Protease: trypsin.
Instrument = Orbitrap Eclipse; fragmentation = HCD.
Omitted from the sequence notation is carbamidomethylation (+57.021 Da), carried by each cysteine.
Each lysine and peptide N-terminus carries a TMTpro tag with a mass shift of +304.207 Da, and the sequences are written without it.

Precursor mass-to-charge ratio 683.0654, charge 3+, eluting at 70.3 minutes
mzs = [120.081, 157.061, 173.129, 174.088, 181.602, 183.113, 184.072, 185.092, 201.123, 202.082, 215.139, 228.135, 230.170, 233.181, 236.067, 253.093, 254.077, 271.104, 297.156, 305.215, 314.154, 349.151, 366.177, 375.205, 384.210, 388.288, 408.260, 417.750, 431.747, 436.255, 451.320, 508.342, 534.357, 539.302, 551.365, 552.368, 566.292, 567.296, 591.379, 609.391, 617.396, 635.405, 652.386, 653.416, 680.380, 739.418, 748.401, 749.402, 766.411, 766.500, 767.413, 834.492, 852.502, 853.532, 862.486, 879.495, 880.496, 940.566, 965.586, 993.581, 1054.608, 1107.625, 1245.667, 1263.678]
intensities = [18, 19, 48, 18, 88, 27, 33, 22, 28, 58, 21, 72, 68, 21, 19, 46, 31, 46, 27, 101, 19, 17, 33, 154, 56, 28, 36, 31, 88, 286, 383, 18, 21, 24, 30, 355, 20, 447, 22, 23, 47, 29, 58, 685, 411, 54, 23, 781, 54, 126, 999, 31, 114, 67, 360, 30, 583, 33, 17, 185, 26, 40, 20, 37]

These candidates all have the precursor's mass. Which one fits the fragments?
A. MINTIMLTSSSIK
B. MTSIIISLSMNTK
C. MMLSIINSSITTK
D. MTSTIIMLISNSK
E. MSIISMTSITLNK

The answer is C. Matching b and y ions: 2 for A, 3 for B, 14 for C, 6 for D and 2 for E.

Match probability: 0.99
Fragment annotation: b4 = 767.413, b4-H2O = 749.402, y3 = 653.416, b5 = 880.496, b2 = 567.296, b3 = 680.380, y1 = 451.320, b5-H2O = 862.486, y2 = 552.368, b1 = 436.255, b6 = 993.581, y4 = 766.500, a5 = 852.502, tag ion = 305.215, internal IN = 228.135, y5 = 853.532, a3 = 652.386, internal NS = 202.082, a4 = 739.418, internal LS-CO = 173.129, b7 = 1107.625, b9-H2O = 1263.678, a1 = 408.260, y6 = 940.566, internal NS-H2O = 184.072, y3-H2O = 635.405, internal LS = 201.123, internal LS-H2O = 183.113, y7 = 1054.608, a2 = 539.302, y2-H2O = 534.357, internal IT = 215.139, internal NS-CO = 174.088, a6 = 965.586